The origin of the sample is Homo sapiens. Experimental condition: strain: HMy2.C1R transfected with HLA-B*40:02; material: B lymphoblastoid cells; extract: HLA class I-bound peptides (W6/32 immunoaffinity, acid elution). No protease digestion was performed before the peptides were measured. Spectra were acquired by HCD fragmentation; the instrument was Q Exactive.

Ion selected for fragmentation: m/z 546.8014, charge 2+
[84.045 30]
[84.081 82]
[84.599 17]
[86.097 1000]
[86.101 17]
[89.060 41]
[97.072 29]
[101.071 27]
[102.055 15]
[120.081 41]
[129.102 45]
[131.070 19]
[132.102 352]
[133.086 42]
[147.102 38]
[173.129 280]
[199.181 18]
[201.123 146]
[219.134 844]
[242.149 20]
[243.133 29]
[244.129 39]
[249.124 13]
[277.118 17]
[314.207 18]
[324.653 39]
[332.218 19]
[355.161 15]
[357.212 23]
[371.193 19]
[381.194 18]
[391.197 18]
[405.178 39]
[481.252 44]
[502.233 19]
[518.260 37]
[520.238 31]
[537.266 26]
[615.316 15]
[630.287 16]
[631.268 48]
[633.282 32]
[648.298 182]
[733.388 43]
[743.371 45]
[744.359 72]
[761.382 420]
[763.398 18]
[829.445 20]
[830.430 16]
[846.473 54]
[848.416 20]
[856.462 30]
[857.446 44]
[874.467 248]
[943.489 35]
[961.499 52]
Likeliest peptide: KDFEQLISI
Match probability: 99%
Next best: n/a
Chemical formula: C50H81N11O16
Monoisotopic mass: 1091.5863 Da
Intensity explained: 85%
Bond coverage: 7 of 8
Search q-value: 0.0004
Neutral mass: 1091.588 Da
Stretches of unproven order: K1-D2
Marked peaks: 132.102: y1 +I, 219.134: y2 +S, 332.218: y3 +I, 244.129: b2 +KD, 391.197: b3 +F, 520.238: b4 +E, 648.298: b5 +Q, 324.653: b5(2+), 761.382: b6 +L, 381.194: b6(2+), 874.467: b7 +I, 961.499: b8 +S, 481.252: b8(2+), 201.123: y2-H2O, 314.207: y3-H2O, 502.233: b4-H2O, 630.287: b5-H2O, 631.268: b5-NH3, 743.371: b6-H2O, 744.359: b6-NH3, 856.462: b7-H2O, 857.446: b7-NH3, 943.489: b8-H2O, 733.388: a6, 846.473: a7, 242.149: int QL, 249.124: int FE-CO, 277.118: int FE, 371.193: int EQL, 405.178: int FEQ, 518.260: int FEQL, 84.045: imm(E-H2O), 84.081: imm(K-NH3), 86.097: imm(L/I), 101.071: imm(Q), 102.055: imm(E), 120.081: imm(F)